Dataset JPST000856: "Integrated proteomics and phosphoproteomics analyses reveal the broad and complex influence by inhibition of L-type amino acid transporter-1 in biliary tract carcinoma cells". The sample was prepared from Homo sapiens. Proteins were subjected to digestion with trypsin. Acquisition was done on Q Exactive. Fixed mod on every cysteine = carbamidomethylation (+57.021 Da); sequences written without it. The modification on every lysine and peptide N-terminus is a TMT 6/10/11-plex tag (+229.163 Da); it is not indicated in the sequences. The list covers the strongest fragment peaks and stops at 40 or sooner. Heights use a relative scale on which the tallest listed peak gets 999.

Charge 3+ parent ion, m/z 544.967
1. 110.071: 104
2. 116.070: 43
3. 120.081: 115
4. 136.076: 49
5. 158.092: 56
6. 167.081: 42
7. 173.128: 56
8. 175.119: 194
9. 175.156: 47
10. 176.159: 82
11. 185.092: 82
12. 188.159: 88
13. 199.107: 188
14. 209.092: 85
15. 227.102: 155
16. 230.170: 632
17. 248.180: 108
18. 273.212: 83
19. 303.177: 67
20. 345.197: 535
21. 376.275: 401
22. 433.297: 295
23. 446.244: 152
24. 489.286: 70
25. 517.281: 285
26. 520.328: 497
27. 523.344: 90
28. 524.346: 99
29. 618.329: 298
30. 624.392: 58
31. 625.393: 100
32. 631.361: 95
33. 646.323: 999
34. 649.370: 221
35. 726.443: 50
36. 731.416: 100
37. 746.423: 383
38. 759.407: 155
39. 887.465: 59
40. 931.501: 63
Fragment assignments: 199.107 -> internal PE-CO; 209.092 -> internal PE-H2O; 227.102 -> internal PE; 230.170 -> tag ion; 345.197 -> b1; 376.275 -> y1; 433.297 -> y2; 446.244 -> b2; 489.286 -> a3; 517.281 -> b3; 520.328 -> y3; 618.329 -> a4; 631.361 -> y4-H2O; 646.323 -> b4; 649.370 -> y4; 731.416 -> a5; 746.423 -> y5; 759.407 -> b5; 887.465 -> b6
Match: N[Deamidated]TAELQPESGK, confident, 99%
PTMs: deamidation on N1 | Chemical formula: C64[13C]8H119N15[15N]2O25 | Calculated mass: 1631.8772 Da | Intensity explained: 77% | Cleavages seen: 10 of 10 | Source protein: Protein phosphatase 1G (PPM1G, O15355) | Residues whose order the peaks leave open: none